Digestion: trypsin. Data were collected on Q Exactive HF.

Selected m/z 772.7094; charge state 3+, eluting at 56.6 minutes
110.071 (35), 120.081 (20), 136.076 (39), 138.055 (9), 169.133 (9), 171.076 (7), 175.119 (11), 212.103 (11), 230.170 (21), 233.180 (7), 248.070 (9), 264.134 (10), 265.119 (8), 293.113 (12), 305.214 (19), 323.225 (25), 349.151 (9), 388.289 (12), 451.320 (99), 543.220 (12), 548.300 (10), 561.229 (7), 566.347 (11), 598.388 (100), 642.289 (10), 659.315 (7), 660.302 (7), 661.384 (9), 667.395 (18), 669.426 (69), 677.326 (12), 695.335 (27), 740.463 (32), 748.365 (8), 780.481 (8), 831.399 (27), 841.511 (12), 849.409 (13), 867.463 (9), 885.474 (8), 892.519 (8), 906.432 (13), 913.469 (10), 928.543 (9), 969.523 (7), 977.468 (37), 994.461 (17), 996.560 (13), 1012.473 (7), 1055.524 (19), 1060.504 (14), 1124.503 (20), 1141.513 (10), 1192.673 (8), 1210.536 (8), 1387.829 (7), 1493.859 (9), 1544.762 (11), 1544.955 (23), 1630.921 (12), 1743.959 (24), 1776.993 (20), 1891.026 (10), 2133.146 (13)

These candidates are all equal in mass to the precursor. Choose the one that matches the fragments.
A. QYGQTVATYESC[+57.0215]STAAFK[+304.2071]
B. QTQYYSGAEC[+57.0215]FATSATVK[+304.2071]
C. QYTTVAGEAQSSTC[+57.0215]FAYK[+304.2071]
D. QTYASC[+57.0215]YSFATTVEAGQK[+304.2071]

Candidate A: QYGQTVATYESC[+57.0215]STAAFK[+304.2071]. Matched b and y ions per candidate: 12 for A, 1 for B, 1 for C and 1 for D.

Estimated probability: 0.99
Peak assignments: y(2)+ = 598.388 | y(1)+ = 451.320 | y(3)+ = 669.426 | imm. Y = 136.076 | y(4)+ = 740.463 | b(8)-H2O+ = 831.399 | imm. F = 120.081 | cleaved tag = 305.214 | b(9)-H2O+ = 994.461 | b(8)+ = 849.409 | y(5)+ = 841.511 | b(6)+ = 677.326 | int YE = 293.113 | b(10)+ = 1141.513 | a(2)+ = 264.134 | y(6)+ = 928.543 | b(3)+ = 349.151 | int SC[+57.0215] = 248.070 | b(7)+ = 748.365 | int TY = 265.119 | b(11)-H2O+ = 1210.536 | b(6)-H2O+ = 659.315 | b(5)-NH3+ = 561.229 | b(9)+ = 1012.473 | b(6)-NH3+ = 660.302